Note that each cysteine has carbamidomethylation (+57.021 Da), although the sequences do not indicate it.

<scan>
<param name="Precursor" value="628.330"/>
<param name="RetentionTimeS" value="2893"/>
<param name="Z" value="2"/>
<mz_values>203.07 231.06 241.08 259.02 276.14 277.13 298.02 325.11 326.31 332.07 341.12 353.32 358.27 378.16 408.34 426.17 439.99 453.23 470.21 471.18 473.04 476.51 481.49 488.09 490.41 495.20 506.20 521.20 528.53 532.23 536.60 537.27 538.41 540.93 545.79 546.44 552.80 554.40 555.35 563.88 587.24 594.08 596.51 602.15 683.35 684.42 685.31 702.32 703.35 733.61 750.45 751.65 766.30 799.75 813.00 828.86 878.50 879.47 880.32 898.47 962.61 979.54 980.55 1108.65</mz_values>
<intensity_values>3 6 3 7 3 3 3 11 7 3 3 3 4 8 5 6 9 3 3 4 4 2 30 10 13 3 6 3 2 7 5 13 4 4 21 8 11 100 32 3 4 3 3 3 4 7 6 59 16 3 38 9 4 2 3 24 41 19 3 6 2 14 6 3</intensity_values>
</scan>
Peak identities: y2 +EE at 277.13, y3 +T at 378.16, y4 +Q at 506.20, y6 +PV at 702.32, y8 +PV at 898.47, b4 at 358.27, b6 +PV at 554.40, b8 +PV at 750.45, b9 +Q at 878.50, b9++ at 439.99, b10 +T at 979.54, b10++ at 490.41, b11 +E at 1108.65, y2-H2O at 259.02, y5-H2O at 587.24, b4-NH3 at 341.12, b6-NH3 at 537.27, b10-NH3 at 962.61, b11-H2O++ at 545.79, b6-NH3 M+1 at 538.41, b6 M+1 at 555.35, y6 M+1 at 703.35, b9 M+1 at 879.47, b10 M+1 at 980.55
Candidates, best first:
1. TGAKPVPVQTEE, probability 99%
Modifications: none
Molecular formula: C54H90N14O20
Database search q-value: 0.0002
Organism: Schizosaccharomyces pombe
Neutral mass: 1254.645 Da

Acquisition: The sample was sourced from Schizosaccharomyces pombe OY26. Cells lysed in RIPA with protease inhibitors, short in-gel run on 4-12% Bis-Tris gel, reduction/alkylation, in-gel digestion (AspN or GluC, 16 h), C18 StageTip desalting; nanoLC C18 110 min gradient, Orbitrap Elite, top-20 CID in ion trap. Experimental condition: strain: oy26; material: whole cell lysate; extract: in-gel digest with GluC. Cleavage enzyme: Glu-C. The mass spectrometer used was LTQ Orbitrap Elite, with CID as the fragmentation method. The fragment scans are low resolution (about ±0.5 m/z).